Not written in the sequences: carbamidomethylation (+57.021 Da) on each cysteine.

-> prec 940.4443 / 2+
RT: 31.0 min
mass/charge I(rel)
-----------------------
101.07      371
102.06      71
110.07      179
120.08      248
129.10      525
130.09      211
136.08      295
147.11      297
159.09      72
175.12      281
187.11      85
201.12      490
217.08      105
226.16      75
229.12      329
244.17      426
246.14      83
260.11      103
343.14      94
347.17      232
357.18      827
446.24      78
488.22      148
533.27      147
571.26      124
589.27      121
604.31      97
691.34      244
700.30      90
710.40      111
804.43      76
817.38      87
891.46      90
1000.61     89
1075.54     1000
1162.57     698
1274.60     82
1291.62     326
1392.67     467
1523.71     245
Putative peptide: DIQMTQ(+0.98)SPSSLSASVGDR (prob. 0.99)
Molecular formula: C75H126N22O32S; Intensity explained: 71%; Backbone bonds with an ion: 14 of 17; Measured neutral mass: 1878.874 Da
Fragment annotation:
m/z 101.07: imm(Q)
m/z 175.12: y1
m/z 187.11: internal SV
m/z 201.12: a2
m/z 217.08: internal Q(+0.98)S
m/z 229.12: b2
m/z 260.11: internal QM
m/z 347.17: y3
m/z 357.18: b3
m/z 446.24: y4
m/z 488.22: b4
m/z 533.27: y5
m/z 571.26: b5-H2O
m/z 589.27: b5
m/z 604.31: y6
m/z 691.34: y7
m/z 700.30: b6-H2O
m/z 804.43: y8
m/z 817.38: y16-H2O 2+
m/z 891.46: y9
m/z 1075.54: y11
m/z 1162.57: y12
m/z 1291.62: y13
m/z 1392.67: y14
m/z 1523.71: y15

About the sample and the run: Species: Homo sapiens. Sample conditions: material: blood plasma; clinical group: obesity; extract: undepleted plasma digest. Tandem mass spectra were obtained by HCD.